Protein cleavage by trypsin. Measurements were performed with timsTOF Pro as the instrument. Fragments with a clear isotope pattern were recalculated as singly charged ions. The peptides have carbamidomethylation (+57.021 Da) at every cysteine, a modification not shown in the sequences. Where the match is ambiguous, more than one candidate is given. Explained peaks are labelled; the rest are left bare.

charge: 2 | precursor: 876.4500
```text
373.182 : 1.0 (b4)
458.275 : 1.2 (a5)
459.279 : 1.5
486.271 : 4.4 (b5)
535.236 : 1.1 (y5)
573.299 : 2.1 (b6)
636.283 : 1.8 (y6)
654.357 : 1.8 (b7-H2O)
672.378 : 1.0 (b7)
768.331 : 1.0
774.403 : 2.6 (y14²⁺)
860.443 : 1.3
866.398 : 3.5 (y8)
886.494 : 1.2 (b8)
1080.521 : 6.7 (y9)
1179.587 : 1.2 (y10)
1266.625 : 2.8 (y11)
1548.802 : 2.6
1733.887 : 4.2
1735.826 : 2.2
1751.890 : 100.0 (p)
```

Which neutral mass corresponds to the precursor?
From (m/z − 1.00728) × 2 we get 1750.885 Da.

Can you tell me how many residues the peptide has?
16 residues in total.

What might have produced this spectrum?
  FGPALSVK[hydroxyisobutyryl]VMTDESGK, strong